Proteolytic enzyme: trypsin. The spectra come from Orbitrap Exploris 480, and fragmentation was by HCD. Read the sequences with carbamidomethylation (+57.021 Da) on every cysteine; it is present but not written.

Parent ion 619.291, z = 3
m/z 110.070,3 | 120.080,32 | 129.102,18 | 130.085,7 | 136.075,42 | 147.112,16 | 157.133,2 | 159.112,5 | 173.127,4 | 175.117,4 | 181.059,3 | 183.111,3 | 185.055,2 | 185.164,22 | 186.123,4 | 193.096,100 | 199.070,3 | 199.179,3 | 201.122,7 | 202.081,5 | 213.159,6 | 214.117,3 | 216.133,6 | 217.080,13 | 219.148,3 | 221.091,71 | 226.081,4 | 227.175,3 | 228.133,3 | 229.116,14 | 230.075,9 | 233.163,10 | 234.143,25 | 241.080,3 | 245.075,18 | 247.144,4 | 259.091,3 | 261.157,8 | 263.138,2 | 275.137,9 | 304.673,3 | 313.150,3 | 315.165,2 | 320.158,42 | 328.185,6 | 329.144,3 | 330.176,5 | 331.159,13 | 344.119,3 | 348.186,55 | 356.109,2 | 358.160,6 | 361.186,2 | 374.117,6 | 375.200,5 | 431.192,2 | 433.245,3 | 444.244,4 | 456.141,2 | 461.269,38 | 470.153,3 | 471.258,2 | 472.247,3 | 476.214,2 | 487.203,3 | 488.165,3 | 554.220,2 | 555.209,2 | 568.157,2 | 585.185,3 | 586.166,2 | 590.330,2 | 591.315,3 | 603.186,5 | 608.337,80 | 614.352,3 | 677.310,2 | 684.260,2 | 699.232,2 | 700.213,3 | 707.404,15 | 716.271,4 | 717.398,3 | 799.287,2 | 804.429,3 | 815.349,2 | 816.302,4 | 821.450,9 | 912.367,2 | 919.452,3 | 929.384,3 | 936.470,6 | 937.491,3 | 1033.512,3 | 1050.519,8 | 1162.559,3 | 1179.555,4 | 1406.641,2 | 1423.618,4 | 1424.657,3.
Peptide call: GYVIDEENDNVFINSK [99%]
Chemical formula: C81H122N20O30
Calculated monoisotopic mass: 1854.8636 Da
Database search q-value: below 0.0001
Annotated peaks: 120.080 (immonium F), 129.102 (y(1)-H2O), 130.085 (y(1)-NH3), 136.075 (immonium Y), 147.112 (y(1)), 185.164 (internal VI-CO), 186.123 (internal NV-CO), 193.096 (a(2)), 201.122 (internal ID-CO), 202.081 (internal NS), 213.159 (internal VI), 214.117 (internal NV), 216.133 (y(2)-H2O), 217.080 (internal DE-CO), 219.148 (internal VF-CO), 221.091 (b(2)), 228.133 (internal IN), 229.116 (internal ID), 230.075 (internal ND), 233.163 (internal FI-CO), 234.143 (y(2)), 241.080 (internal EE-H2O), 245.075 (internal DE), 247.144 (internal VF), 259.091 (internal EE), 261.157 (internal FI), 263.138 (internal YV), 304.673 (y(5)(2+)), 315.165 (internal INS), 320.158 (b(3)), 328.185 (internal VID), 329.144 (internal DNV), 330.176 (y(3)-H2O), 331.159 (y(3)-NH3), 344.119 (internal NDN), 348.186 (y(3)), 356.109 (internal DEE-H2O), 358.160 (internal IDE), 361.186 (internal NVF), 374.117 (internal DEE), 375.200 (internal FIN), 433.245 (b(4)), 444.244 (y(4)-NH3), 461.269 (y(4)), 476.214 (internal DNVF), 487.203 (internal IDEE), 590.330 (y(5)-H2O), 591.315 (y(5)-NH3), 608.337 (y(5)), 677.310 (b(6)), 707.404 (y(6)), 821.450 (y(7)), 919.452 (y(8)-NH3), 936.470 (y(8)), 1050.519 (y(9)), 1179.555 (y(10)), 1423.618 (y(12))